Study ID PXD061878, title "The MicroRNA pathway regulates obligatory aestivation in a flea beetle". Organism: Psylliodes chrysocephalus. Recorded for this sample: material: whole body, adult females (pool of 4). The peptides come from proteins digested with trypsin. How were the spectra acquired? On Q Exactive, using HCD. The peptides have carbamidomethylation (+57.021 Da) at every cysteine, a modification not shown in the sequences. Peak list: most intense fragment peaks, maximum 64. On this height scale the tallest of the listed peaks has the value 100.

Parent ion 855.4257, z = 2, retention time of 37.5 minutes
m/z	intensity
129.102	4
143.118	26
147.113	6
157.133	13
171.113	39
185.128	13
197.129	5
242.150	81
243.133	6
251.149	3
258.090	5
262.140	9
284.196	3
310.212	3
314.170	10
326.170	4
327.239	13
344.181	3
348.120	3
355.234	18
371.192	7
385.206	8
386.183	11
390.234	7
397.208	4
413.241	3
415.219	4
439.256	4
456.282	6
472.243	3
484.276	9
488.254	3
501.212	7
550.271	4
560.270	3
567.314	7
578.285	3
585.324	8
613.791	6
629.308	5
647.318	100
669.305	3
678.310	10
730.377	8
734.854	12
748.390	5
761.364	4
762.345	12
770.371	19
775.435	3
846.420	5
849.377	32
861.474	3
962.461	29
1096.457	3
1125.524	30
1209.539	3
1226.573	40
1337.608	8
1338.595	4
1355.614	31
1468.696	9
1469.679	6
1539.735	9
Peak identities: 129.102 -> y1-18; 143.118 -> a2; 147.113 -> y1; 157.133 -> int. AL-28; 171.113 -> b2; 185.128 -> int. AL; 242.150 -> b3; 243.133 -> int. LE; 258.090 -> int. PC; 262.140 -> y2; 284.196 -> int. VAL; 314.170 -> int. ALE; 326.170 -> int. LET-18; 327.239 -> a4; 344.181 -> int. LET; 355.234 -> b4; 386.183 -> int. PCK; 390.234 -> y3; 413.241 -> int. VALE; 415.219 -> int. ALET; 456.282 -> a5; 484.276 -> b5; 501.212 -> int. DPCK; 550.271 -> y4; 567.314 -> b6-18; 585.324 -> b6; 613.791 -> y10(2+); 629.308 -> y5-18; 647.318 -> y5; 669.305 -> y11-18(2+); 678.310 -> y11(2+); 730.377 -> b7-18; 734.854 -> y12(2+); 748.390 -> b7; 761.364 -> y13-18(2+); 762.345 -> y6; 770.371 -> y13(2+); 846.420 -> precursor-18(2+); 849.377 -> y7; 861.474 -> b8; 962.461 -> y8; 1125.524 -> y9; 1209.539 -> y10-17; 1226.573 -> y10; 1337.608 -> y11-18; 1338.595 -> y11-17; 1355.614 -> y11; 1468.696 -> y12; 1539.735 -> y13
Putative IDs:
#1 AVALETYLSDPCKDK [high]
Modifications: only the fixed ones | Molecular formula: C74H120N18O26S | Error: +1.6 ppm | Matched intensity: 92% | Organism: Psylliodes chrysocephalus | Measured neutral mass: 1708.837 Da